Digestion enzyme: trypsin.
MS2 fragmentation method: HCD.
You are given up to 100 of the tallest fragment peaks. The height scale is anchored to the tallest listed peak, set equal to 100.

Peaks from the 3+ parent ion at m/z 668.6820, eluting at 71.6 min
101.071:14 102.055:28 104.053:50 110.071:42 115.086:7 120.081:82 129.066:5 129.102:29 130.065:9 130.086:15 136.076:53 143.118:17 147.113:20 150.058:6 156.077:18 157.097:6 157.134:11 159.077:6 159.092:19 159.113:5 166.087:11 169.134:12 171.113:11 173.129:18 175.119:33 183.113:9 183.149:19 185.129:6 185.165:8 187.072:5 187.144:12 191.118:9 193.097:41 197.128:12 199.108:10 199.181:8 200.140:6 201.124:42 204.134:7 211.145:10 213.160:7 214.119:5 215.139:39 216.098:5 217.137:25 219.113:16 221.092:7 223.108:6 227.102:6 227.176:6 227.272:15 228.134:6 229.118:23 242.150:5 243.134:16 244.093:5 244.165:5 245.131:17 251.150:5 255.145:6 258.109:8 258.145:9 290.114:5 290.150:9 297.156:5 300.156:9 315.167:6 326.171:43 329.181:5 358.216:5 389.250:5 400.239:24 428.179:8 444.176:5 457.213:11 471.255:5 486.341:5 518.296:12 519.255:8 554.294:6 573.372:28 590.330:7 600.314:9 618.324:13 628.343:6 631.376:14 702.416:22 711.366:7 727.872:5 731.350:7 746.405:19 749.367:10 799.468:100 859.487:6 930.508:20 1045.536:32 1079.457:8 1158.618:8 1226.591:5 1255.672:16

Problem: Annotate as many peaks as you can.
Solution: 175.119: y1+ +R, 486.341: y4+ +VLV, 573.372: y5+ +S, 702.416: y6+ +E, 799.468: y7+ +P, 400.239: y7++, 930.508: y8+ +M, 1045.536: y9+ +D, 1158.618: y10+ +L, 1255.672: y11+ +P, 628.343: y11++, 219.113: b2+ +FA, 290.150: b3+ +A, 519.255: b6+ +ATG, 618.324: b7+ +V, 749.367: b8+ +M, 600.314: b7-H2O+, 731.350: b8-H2O+, 191.118: a2+, 590.330: a7+, 214.119: internal AAA, 258.145: internal TGV, 315.167: internal AAAT, 326.171: internal PLD, 329.181: internal ATGV, 457.213: internal MPLD, 102.055: imm(E), 104.053: imm(M), 120.081: imm(F)

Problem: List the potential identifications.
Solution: FAAATGVMPLDMPESVLVR - 99%

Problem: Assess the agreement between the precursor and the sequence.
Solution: The error is +1.1 ppm relative to the theoretical m/z of 668.6813.